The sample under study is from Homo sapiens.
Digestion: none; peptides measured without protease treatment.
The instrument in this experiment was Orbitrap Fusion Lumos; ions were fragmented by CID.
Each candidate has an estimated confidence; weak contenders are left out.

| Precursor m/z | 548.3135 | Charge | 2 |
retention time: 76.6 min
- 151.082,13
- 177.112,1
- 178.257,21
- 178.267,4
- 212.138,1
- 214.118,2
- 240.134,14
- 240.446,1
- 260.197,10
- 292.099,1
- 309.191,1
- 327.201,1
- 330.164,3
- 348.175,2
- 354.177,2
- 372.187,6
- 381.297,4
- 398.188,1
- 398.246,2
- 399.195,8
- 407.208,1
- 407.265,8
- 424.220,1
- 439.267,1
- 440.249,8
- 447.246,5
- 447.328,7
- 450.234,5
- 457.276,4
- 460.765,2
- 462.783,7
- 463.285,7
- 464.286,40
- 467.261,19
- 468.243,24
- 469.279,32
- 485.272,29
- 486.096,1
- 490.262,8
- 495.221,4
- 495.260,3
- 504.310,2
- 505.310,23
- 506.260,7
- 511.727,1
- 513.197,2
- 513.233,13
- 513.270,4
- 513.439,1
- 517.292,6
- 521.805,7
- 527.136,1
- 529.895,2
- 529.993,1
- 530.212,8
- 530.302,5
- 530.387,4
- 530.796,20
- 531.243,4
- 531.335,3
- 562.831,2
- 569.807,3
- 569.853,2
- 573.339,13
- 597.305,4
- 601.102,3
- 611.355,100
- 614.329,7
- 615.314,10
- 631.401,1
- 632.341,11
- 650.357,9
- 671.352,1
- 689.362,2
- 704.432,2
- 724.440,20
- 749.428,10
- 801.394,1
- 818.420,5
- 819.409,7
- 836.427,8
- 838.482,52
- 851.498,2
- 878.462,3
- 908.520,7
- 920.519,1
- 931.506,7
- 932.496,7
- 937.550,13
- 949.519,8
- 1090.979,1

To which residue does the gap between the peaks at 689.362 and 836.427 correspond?
Observed difference: 147.065. Matching residue: phenylalanine (F). Residue mass: 147.068.

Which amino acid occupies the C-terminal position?
Lysine [K].

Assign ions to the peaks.
214.118 is internal-VN, 240.134 is b3-H2O, 260.197 is y2, 327.201 is internal-VNI, 354.177 is b4-H2O, 372.187 is b4, 407.265 is y3, 457.276 is a5, 460.765 is y8-NH3++, 464.286 is y4, 467.261 is b5-H2O, 468.243 is b5-NH3, 469.279 is y8++, 485.272 is b5, 611.355 is y5, 614.329 is b6-H2O, 615.314 is b6-NH3, 632.341 is b6, 671.352 is b7-H2O, 689.362 is b7, 724.440 is y6, 818.420 is b8-H2O, 819.409 is b8-NH3, 836.427 is b8, 838.482 is y7, 920.519 is y8-NH3, 931.506 is b9-H2O, 932.496 is b9-NH3, 937.550 is y8, 949.519 is b9

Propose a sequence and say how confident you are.
#1 GTVNIFGFLK [99%]

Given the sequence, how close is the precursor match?
The deviation from the calculated m/z of 548.3135 is 0.0 ppm.

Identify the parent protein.
Receptor-type tyrosine-protein phosphatase zeta (PTPRZ1, P23471), residues 1957 to 1966.

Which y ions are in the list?
y2, y3, y4, y5, y6, y7 and y8.